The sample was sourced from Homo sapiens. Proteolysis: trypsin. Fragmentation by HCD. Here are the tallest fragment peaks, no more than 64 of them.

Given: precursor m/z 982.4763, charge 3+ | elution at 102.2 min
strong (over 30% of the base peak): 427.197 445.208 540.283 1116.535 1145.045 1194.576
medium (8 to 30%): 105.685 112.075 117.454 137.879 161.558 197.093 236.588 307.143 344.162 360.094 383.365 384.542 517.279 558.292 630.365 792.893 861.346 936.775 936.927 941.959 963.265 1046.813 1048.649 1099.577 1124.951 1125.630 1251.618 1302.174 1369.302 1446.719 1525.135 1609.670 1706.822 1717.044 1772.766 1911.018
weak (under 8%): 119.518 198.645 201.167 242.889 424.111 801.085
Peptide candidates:
  [+42.0106]-PGFTIVGPNSVQC[+57.0215]YHFGLSPDLPIC[+57.0215]K, probable
Modifications: acetylation on the N-terminus, carbamidomethylation on C13 and carbamidomethylation on C25; Formula: C134H201N33O38S2; Precursor mass error: -6.1 ppm; Share of listed intensity explained: 58%; Protein match: Complement factor H (CFH, P08603); Location: 599-624; Neutral mass: 2944.407 Da
Annotation: 112.075 -> a_1, 197.093 -> b_2, 307.143 -> y_2, 344.162 -> b_3, 427.197 -> b_4-H2O, 445.208 -> b_4, 517.279 -> y_4, 540.283 -> b_5-H2O, 558.292 -> b_5, 630.365 -> y_5, 1099.577 -> y_10, 1116.535 -> y_19++, 1145.045 -> y_20++, 1194.576 -> y_21++